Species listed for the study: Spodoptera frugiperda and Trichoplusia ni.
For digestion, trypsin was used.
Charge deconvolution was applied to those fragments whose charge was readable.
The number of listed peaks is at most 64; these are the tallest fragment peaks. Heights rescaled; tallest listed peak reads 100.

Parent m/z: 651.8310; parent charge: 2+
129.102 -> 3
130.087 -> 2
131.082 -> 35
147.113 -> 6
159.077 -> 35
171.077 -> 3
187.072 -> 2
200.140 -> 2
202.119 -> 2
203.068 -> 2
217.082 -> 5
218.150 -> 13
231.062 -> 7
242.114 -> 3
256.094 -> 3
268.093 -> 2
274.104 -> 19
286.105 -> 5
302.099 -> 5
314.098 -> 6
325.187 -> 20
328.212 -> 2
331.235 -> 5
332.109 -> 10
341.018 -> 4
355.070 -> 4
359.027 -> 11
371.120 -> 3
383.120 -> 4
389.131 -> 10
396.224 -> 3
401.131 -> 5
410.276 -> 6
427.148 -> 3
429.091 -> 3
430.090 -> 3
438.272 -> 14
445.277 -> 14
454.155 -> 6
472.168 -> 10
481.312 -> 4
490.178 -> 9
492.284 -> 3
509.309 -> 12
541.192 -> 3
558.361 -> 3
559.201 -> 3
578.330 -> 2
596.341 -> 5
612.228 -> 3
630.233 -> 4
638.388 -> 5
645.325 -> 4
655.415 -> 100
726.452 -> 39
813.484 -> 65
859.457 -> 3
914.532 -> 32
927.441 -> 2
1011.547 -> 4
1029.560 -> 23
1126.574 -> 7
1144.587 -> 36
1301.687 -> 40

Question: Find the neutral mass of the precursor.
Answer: The expression (m/z − 1.00728) × 2 evaluates to 1301.647 Da.

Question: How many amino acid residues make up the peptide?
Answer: 13 residues.

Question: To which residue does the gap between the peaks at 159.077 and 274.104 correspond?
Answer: The distance between the peaks is 115.027, which fits the residue mass of aspartate (D), 115.027.

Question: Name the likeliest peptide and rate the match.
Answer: SADDTSAPLNIAK - high, 99%

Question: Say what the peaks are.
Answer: [(129.102, "y1-H2O"), (130.087, "y1-NH3"), (131.082, "a2"), (147.113, "y1"), (159.077, "b2"), (187.072, "internal AD"), (200.140, "y2-H2O"), (203.068, "internal DD-CO"), (217.082, "internal DT"), (218.150, "y2"), (231.062, "internal DD"), (256.094, "b3-H2O"), (274.104, "b3"), (302.099, "internal ADD"), (314.098, "internal DDT-H2O"), (325.187, "internal PLN"), (328.212, "y6 2+"), (331.235, "y3"), (332.109, "internal DDT"), (371.120, "b4-H2O"), (389.131, "b4"), (396.224, "internal APLN"), (438.272, "internal PLNI"), (445.277, "y4"), (472.168, "b5-H2O"), (490.178, "b5"), (509.309, "internal PLNIA"), (558.361, "y5"), (559.201, "b6-H2O"), (630.233, "b7-H2O"), (638.388, "y6-NH3"), (655.415, "y6"), (726.452, "y7"), (813.484, "y8"), (914.532, "y9"), (1011.547, "y10-H2O"), (1029.560, "y10"), (1126.574, "y11-H2O"), (1144.587, "y11")]

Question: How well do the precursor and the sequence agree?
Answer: Calc. m/z 651.8304, error +0.9 ppm.